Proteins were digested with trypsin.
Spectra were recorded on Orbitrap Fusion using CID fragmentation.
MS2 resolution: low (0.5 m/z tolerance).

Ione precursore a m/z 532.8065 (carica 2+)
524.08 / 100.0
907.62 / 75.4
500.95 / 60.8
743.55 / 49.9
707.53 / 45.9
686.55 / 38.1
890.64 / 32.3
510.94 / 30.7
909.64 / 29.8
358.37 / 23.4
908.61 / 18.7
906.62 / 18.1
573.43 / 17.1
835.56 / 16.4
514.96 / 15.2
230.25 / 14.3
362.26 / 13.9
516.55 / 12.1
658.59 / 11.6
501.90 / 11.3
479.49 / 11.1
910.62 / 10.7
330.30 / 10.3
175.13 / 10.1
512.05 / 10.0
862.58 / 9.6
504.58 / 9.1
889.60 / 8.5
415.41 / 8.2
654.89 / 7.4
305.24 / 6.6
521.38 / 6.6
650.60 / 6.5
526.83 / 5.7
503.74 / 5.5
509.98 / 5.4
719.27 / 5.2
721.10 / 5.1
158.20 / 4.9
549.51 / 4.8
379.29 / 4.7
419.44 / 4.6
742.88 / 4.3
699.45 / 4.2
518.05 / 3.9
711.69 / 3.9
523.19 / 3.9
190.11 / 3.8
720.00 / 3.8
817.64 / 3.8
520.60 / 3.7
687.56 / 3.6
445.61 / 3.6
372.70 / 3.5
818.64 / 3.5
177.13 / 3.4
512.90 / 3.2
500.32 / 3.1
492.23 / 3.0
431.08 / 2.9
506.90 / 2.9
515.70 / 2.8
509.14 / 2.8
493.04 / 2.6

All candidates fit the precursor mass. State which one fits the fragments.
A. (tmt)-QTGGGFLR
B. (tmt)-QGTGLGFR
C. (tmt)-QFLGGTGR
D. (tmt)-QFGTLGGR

B; (tmt)-QGTGLGFR. Number of matched b and y ions: 8 for A, 13 for B, 4 for C and 5 for D.

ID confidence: 0.99
Peak assignments: {"y1": 175.13, "y3": 379.29, "y5": 549.51, "y6": 650.60, "y7": 707.53, "b1": 358.37, "b2": 415.41, "b3": 516.55, "b4": 573.43, "b5": 686.55, "b6": 743.55, "b7": 890.64, "y1-NH3": 158.20, "y2-NH3": 305.24, "y3-NH3": 362.26, "a1": 330.30, "a7": 862.58, "parent-H2O++": 524.08, "b5 isotope": 687.56}